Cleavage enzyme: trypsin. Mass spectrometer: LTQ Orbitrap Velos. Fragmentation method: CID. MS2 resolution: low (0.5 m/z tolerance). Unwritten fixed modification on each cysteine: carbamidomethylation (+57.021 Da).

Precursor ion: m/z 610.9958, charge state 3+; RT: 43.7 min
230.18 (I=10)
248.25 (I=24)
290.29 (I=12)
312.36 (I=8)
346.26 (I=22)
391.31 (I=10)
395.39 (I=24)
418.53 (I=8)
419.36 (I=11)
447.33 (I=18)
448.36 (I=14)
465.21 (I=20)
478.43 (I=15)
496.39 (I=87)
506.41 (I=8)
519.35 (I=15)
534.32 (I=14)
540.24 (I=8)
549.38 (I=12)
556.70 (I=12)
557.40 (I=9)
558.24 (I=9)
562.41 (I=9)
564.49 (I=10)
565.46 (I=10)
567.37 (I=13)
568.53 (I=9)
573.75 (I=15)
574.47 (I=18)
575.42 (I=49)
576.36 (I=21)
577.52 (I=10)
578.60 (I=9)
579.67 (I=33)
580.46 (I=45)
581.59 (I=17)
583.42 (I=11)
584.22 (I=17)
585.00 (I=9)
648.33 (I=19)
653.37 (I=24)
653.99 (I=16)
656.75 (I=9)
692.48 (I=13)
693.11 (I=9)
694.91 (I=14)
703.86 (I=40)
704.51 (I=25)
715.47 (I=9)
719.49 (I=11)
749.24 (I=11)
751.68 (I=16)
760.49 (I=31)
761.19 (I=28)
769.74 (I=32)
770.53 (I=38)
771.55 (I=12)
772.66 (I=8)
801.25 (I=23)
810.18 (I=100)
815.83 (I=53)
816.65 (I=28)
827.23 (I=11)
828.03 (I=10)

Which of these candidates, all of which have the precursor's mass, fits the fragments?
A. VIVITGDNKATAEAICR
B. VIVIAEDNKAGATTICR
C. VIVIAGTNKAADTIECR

VIVITGDNKATAEAICR (A).

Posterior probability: 99%
Annotated peaks: 810.18 is y15^2+ | 703.86 is y13^2+ | 760.49 is y14^2+ | 653.37 is y12^2+ | 648.33 is y5 | 519.35 is y4 | 692.48 is b14^2+ | 567.37 is y10^2+ | 583.42 is b6 | 719.49 is y6 | 749.24 is b15^2+ | 506.41 is b10^2+ | 312.36 is b3 | 540.24 is y15^3+